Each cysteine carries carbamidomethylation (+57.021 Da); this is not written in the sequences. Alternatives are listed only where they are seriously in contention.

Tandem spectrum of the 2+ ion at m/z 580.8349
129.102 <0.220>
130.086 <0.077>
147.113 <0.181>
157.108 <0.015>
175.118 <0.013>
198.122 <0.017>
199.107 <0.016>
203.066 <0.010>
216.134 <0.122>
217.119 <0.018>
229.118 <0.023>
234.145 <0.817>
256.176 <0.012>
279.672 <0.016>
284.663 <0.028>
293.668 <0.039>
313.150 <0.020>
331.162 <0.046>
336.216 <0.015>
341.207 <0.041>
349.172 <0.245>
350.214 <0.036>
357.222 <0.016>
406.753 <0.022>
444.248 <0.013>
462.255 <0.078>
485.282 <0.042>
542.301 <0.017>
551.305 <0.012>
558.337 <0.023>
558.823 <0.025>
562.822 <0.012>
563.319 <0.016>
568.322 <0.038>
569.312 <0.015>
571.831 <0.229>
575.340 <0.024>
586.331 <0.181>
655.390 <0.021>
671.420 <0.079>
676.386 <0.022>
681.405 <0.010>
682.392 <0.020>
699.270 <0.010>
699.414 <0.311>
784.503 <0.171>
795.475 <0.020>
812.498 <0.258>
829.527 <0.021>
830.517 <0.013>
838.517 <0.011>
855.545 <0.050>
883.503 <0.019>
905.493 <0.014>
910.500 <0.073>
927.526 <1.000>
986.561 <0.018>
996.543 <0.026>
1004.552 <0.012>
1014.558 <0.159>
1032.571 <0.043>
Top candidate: RVTQTLIDSK (0.99)
PTMs: none; Precursor mass error: -0.7 ppm; Intensity explained: 92%; Bond coverage: 8 of 9; Order not shown by the fragments: R1-V2
Peak annotations: 147.113 (y1) | 234.145 (y2) | 349.172 (y3) | 462.255 (y4) | 575.340 (y5) | 676.386 (y6) | 905.493 (y8) | 256.176 (b2) | 357.222 (b3) | 485.282 (b4) | 586.331 (b5) | 293.668 (b5 2+) | 699.414 (b6) | 350.214 (b6 2+) | 812.498 (b7) | 406.753 (b7 2+) | 927.526 (b8) | 1014.558 (b9) | 129.102 (y1-H2O) | 130.086 (y1-NH3) | 216.134 (y2-H2O) | 217.119 (y2-NH3) | 331.162 (y3-H2O) | 444.248 (y4-H2O) | 568.322 (b5-H2O) | 284.663 (b5-H2O 2+) | 681.405 (b6-H2O) | 682.392 (b6-NH3) | 341.207 (b6-H2O 2+) | 795.475 (b7-NH3) | 910.500 (b8-NH3) | 996.543 (b9-H2O) | 558.337 (a5) | 671.420 (a6) | 784.503 (a7) | 986.561 (a9) | 571.831 (precursor-H2O 2+) | 203.066 (internal-DS) | 229.118 (internal-ID)

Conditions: Ions fragmented via HCD. No biological sample was used; the peptides were synthesised.